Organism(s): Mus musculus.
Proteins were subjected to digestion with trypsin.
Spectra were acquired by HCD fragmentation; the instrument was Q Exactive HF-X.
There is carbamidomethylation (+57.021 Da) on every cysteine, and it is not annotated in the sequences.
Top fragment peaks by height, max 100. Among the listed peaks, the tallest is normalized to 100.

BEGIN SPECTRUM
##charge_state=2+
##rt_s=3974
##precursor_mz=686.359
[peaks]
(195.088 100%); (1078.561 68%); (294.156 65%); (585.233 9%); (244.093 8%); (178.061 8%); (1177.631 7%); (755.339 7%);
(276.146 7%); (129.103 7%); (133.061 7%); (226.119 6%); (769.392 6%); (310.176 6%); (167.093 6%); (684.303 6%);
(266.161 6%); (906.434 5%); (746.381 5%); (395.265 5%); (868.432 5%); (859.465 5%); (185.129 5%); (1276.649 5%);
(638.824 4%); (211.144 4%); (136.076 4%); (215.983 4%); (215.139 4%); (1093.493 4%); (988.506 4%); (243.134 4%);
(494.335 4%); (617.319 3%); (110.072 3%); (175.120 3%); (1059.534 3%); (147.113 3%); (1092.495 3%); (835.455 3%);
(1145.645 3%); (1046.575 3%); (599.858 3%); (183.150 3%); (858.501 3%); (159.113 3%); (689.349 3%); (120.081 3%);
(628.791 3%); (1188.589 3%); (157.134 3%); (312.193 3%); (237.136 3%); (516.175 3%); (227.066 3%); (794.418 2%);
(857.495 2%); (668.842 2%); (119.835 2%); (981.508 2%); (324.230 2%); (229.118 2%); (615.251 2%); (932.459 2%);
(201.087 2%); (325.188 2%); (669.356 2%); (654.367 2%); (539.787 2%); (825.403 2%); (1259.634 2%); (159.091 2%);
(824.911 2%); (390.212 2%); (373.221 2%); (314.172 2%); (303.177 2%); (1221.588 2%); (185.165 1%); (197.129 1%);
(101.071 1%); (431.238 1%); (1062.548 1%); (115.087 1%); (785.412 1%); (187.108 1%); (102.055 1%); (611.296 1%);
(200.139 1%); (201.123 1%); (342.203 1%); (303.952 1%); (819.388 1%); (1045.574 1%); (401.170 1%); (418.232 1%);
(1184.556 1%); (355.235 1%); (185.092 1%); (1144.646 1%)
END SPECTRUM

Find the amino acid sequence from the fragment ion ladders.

The precursor has m/z 686.359 and charge 2+, which gives a neutral mass of 1370.703 Da.

y ions in order from the C-terminus, measured from water plus a proton (19.018):
y1 147.113: +128.095 = K
y2 310.176: +163.063 = Y
y4 585.233: +275.057 = a gap that may be C(+57.02) + D (this step gives no order)
y5 684.303: +99.070 = V
y6 755.339: +71.036 = A
y7 868.432: +113.093 = L/I
y8 981.508: +113.076 = L/I
y9 1078.561: +97.053 = P
y10 1177.631: +99.070 = V
The whole peptide (MH+) lies 194.08 above the last y ion, matching a gap that may be G + H (this step gives no order)

b series (read from the N-terminus; start 1.007, a proton):
b2 195.088: +194.081 = a gap that may be G + H (this step gives no order)
b3 294.156: +99.068 = V
b? 1062.548: +768.392 = a stretch that the mass alone does not identify
Spacing between the final b ion and MH+ minus water: 291.15 = a gap that may be K + Y (this step gives no order)

From these steps alone: <gap 194.081>VPLLAV<gap 275.057>YK. Read L as L or I.

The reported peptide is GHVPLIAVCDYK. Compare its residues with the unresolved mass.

GH accounts for the 194.081 gap (calc. 194.080).
C[Carbamidomethyl]D accounts for the 275.057 gap (calc. 275.058).
Peptide mass: 1370.702 Da (calculated).

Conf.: 99%
Interpreted peaks: 195.088: b2; 1078.561: y9; 294.156: b3; 585.233: y4; 1177.631: y10; 755.339: y6; 276.146: b3-H2O; 129.103: y1-H2O; 310.176: y2; 167.093: a2; 684.303: y5; 266.161: a3; 395.265: internal-PLIA; 868.432: y7; 211.144: internal-PL; 136.076: Imm-Y; 494.335: internal-PLIAV; 110.072: Imm-H; 147.113: y1; 183.150: internal-PL-CO; 237.136: internal-HV; 981.508: y8; 324.230: internal-PLI; 654.367: internal-PLIAVC; 539.787: y9²⁺; 197.129: internal-VP; 1062.548: b10
Probably co-isolated: IAEAEIENLSGAR/2 at m/z 686.86, with 175.120: y1; 185.129: b2; 303.177: y3; 314.172: b3; 390.212: y4; 746.381: y7; 859.465: y8; 988.506: y9; 1188.589: y11